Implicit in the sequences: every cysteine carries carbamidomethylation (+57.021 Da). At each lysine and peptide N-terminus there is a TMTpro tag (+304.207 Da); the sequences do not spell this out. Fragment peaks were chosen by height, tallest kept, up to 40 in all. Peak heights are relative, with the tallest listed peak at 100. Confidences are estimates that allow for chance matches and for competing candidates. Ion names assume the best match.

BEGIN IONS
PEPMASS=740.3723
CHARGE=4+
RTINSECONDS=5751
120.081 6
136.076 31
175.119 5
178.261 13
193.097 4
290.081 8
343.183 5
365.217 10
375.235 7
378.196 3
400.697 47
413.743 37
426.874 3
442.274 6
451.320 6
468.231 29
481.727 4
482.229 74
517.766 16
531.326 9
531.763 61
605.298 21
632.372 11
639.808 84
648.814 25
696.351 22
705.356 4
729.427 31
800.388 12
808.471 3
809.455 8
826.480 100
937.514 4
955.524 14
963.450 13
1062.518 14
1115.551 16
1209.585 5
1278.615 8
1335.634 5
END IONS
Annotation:
y1 175.119
y3 375.235
y5 531.326
y6 632.372
y7 729.427
y7++ 365.217
y8 826.480
y8++ 413.743
y9 955.524
y10 1115.551
y11 1278.615
y11++ 639.808
y12 1335.634
b1 442.274
b4++ 343.183
b5 800.388
b5++ 400.697
b6 963.450
b6++ 482.229
b7 1062.518
b7++ 531.763
b8 1209.585
b8++ 605.298
b9++ 648.814
b10++ 705.356
y8-H2O 808.471
y8-NH3 809.455
y9-H2O 937.514
b10-H2O++ 696.351
internal CE 290.081
imm F 120.081
imm Y 136.076
Peptide candidates: {"HGGEDYVFSLLTGYCEPPTGVSLR": 0.99}
Precursor mass error: +1.6 ppm | Species: Mus musculus

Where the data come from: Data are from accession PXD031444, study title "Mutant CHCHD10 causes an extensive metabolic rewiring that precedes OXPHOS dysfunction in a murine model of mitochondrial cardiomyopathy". The sample analysed here came from Mus musculus. Conditions of this sample: material: heart. Digestion was done with trypsin. Peptides were fragmented with HCD and the spectra were recorded on Orbitrap Fusion Lumos.